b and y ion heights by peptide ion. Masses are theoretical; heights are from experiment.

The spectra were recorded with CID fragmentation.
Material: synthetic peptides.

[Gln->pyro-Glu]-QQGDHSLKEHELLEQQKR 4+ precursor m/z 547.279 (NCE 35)
175.119	170	y(1)
216.140	10	y(3)^2
240.098	370	b(2)
267.824	10	y(6)^3
280.169	100	y(4)^2
297.119	90	b(3)
303.214	170	y(2)
305.519	20	y(7)^3
318.622	40	b(6)^2
336.158	200	b(9)^3
344.690	80	y(5)^2
375.164	30	b(7)^2
394.219	759	y(9)^3
401.233	320	y(6)^2
412.146	110	b(4)
424.858	210	b(11)^3
431.272	999	y(3)
437.233	90	y(10)^3
439.212	50	b(8)^2
457.775	500	y(7)^2
462.553	330	b(12)^3
479.932	320	y(11)^3
500.248	120	b(13)^3
503.733	160	b(9)^2
517.626	250	y(12)^3
522.296	799	y(8)^2
543.262	10	b(14)^3
559.331	430	y(4)
572.263	529	b(10)^2
590.825	719	y(9)^2
592.323	849	y(14)^3
628.634	150	b(16)^3
630.666	200	y(15)^3
636.237	490	b(6)
649.673	909	y(16)^3
655.347	450	y(10)^2
671.333	290	b(17)^3
688.374	440	y(5)
692.359	50	y(17)^3
693.326	779	b(12)^2
719.394	240	y(11)^2
749.321	519	b(7)
775.936	50	y(12)^2
801.458	280	y(6)
814.389	769	b(14)^2
819.452	110	y(13)^2
877.416	100	b(8)
878.418	190	b(15)^2
887.982	10	y(14)^2
914.542	140	y(7)
942.448	60	b(16)^2
1006.459	30	b(9)
1043.584	30	y(8)

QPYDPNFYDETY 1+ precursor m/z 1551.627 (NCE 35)
837.330	67	y(6)
862.373	33	b(7)
1025.436	100	b(8)
1048.426	999	y(8)
1140.463	100	b(9)
1163.453	400	y(9)
1269.506	100	b(10)
1326.516	166	y(10)
1370.554	166	b(11)
1423.569	67	y(11)

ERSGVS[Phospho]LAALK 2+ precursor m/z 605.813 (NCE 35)
260.197	130	y(2)
286.151	90	b(2)
331.234	160	y(3)
341.680	30	y(6)^2
348.639	20	b(6)^2
373.183	50	b(3)
391.215	20	y(7)^2
402.271	140	y(4)
419.725	200	y(8)^2
430.204	20	b(4)
440.700	30	b(8)^2
463.241	30	y(9)^2
476.218	120	b(9)^2
515.355	70	y(5)
529.273	70	b(5)
532.760	80	b(10)^2
541.292	280	y(10)^2
682.354	20	y(6)
809.355	20	b(7)
838.443	10	y(8)
880.392	30	b(8)
925.475	80	y(9)
951.430	50	b(9)
1064.514	300	b(10)
1081.577	999	y(10)